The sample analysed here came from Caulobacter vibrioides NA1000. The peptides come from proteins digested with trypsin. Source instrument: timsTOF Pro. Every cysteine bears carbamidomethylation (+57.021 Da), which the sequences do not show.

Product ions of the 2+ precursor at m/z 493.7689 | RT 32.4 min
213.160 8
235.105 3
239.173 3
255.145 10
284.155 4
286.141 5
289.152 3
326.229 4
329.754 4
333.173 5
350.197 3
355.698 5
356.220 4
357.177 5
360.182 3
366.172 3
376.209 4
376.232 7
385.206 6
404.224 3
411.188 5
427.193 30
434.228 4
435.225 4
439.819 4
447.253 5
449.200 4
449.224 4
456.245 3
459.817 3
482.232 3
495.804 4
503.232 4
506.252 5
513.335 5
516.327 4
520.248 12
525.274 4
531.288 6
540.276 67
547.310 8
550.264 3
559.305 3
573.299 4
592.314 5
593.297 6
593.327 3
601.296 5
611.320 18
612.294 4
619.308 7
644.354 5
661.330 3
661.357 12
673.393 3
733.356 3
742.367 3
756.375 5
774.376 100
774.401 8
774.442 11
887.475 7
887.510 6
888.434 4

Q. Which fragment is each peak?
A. {"y7": 774.376, "y5": 540.276, "y4": 427.193, "y6": 611.320, "y2": 255.145, "b2": 213.160, "y6-H2O": 593.297, "int. IGDV": 385.206, "int. AIGD": 357.177, "y7-H2O": 756.375, "int. IGD": 286.141, "y8-H2O++": 435.225, "int. YA": 235.105}

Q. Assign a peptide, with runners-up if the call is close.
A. VLYAIGDVH (confidence 0.99)